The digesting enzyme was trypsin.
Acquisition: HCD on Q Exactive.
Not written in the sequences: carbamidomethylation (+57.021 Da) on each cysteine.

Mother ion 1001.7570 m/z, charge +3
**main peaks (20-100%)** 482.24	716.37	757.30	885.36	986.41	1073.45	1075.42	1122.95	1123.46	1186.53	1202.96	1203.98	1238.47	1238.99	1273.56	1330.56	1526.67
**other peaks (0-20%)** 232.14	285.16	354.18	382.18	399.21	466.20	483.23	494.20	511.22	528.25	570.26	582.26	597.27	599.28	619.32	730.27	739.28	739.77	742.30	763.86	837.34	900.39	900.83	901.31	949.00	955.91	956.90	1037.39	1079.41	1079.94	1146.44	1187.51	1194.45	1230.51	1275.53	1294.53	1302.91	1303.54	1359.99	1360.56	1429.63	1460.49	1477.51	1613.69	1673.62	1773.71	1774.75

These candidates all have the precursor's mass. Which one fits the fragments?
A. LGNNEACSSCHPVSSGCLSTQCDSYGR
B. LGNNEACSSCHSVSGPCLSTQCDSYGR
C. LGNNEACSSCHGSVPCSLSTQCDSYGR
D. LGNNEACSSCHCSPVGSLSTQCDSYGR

Answer: D

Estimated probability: 0.99
Fragment matches: {"y9": 1073.45, "y12": 1330.56, "y8": 986.41, "y14": 1526.67, "y22++": 1238.47, "y6": 757.30, "y4": 482.24, "y10": 1186.53, "y21++": 1202.96, "y7": 885.36, "y11": 1273.56, "y20++": 1122.95, "b22++": 1203.98, "b10-H2O": 1075.42, "y14++": 763.86, "b13": 1477.51, "y15": 1613.69, "b5": 528.25, "b5-NH3": 511.22, "y5": 597.27, "y13": 1429.63, "b13++": 739.28, "y21-NH3++": 1194.45, "b6-NH3": 582.26, "b3": 285.16, "y2": 232.14, "b15++": 837.34, "b17-NH3++": 900.83, "b13-NH3": 1460.49, "y17++": 955.91, "b18-H2O++": 956.90, "b4": 399.21, "b6": 599.28, "y23-NH3++": 1294.53, "b4-NH3": 382.18, "b13-H2O++": 730.27, "b7-NH3": 742.30, "b15": 1673.62}